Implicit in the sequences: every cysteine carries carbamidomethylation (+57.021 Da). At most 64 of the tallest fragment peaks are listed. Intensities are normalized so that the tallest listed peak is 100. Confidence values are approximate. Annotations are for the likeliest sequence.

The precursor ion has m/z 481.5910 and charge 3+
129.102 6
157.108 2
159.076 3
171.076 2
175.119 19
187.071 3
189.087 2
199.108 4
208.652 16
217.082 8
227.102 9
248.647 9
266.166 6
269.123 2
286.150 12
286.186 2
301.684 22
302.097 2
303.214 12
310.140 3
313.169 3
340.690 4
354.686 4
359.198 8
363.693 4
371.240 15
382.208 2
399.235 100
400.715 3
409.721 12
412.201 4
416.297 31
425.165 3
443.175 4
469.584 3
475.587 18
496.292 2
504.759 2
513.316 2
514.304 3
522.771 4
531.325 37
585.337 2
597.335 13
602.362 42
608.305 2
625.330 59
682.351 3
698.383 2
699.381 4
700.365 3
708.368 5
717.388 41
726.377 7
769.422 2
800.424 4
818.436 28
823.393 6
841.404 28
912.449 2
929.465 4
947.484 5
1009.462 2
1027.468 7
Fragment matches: y_1-H2O at 157.108; internal-DA-CO at 159.076; y_1 at 175.119; internal-DA at 187.071; internal-TD-CO at 189.087; internal-PE-CO at 199.108; y_3^2 at 208.652; internal-TD at 217.082; internal-PE at 227.102; b_4^2 at 248.647; y_4^2 at 266.166; b_2-NH3 at 269.123; b_2 at 286.150; y_2-NH3 at 286.186; y_5^2 at 301.684; internal-DAD at 302.097; y_2 at 303.214; b_5^2 at 313.169; b_6-H2O^2 at 354.686; y_6^2 at 359.198; b_6^2 at 363.693; a_3 at 371.240; b_3-NH3 at 382.208; b_3 at 399.235; y_7-H2O^2 at 400.715; y_7^2 at 409.721; b_7-H2O^2 at 412.201; y_3 at 416.297; internal-PETD at 443.175; parent-H2O^3 at 475.587; b_4 at 496.292; y_4-H2O at 513.316; y_9^2 at 522.771; y_4 at 531.325; y_5-NH3 at 585.337; a_5 at 597.335; y_5 at 602.362; b_5-NH3 at 608.305; b_5 at 625.330; a_6 at 698.383; y_6-H2O at 699.381; y_6-NH3 at 700.365; b_6-H2O at 708.368; y_6 at 717.388; b_6 at 726.377; y_7-H2O at 800.424; y_7 at 818.436; b_7-H2O at 823.393; b_7 at 841.404; b_8 at 912.449; y_8-H2O at 929.465; y_8 at 947.484; b_9-H2O at 1009.462; b_9 at 1027.468
Peptide candidates:
1. RELPETDADLKR [99%]
Modifications: none
Mass error: -0.9 ppm
Matched intensity: 95%
Backbone bonds with an ion: 10 of 11
Order not shown by the fragments: R1-E2

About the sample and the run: Species sampled: Homo sapiens. Note that fragmentation was by HCD.